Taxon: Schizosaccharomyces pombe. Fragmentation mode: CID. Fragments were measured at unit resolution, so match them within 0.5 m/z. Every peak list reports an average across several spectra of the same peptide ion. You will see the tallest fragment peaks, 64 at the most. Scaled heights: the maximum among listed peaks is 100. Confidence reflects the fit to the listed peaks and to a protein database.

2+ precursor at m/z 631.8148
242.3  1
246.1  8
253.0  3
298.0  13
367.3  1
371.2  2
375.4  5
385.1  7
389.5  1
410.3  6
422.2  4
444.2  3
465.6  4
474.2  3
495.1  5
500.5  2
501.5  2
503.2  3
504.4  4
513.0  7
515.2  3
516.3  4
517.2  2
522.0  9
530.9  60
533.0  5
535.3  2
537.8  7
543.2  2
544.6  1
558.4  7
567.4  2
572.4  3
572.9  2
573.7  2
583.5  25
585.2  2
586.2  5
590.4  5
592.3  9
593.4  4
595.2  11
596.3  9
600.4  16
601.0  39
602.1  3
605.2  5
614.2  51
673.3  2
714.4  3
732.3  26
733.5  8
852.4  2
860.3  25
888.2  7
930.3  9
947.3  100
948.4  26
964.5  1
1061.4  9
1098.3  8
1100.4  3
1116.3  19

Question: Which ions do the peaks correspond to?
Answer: 246.1 is y2 +VK | 732.3 is y6 | 860.3 is y7 +Q | 947.3 is y8 +S | 474.2 is y8 2+ | 530.9 is y9 2+ +I | 888.2 is b8 | 1116.3 is b10 +EV | 930.3 is y8-NH3 | 298.0 is b3-H2O | 385.1 is b4-H2O | 513.0 is b5-H2O | 1098.3 is b10-H2O | 503.2 is a5 | 948.4 is y8 M+1

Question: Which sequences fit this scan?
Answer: {"TTISQNNEEVK": 0.99}

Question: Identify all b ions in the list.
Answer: b8 and b10.

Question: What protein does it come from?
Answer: FKBP12-associated protein 1 homolog (fap1, O74853), residues 45 to 55.

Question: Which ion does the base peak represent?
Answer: The identity of the m/z 947.3 peak is y8: the last 8 residues (SQNNEEVK), charge 1+.

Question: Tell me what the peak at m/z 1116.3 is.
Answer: m/z 1116.3 is identified as b10, representing the first 10 residues (TTISQNNEEV), charge 1+.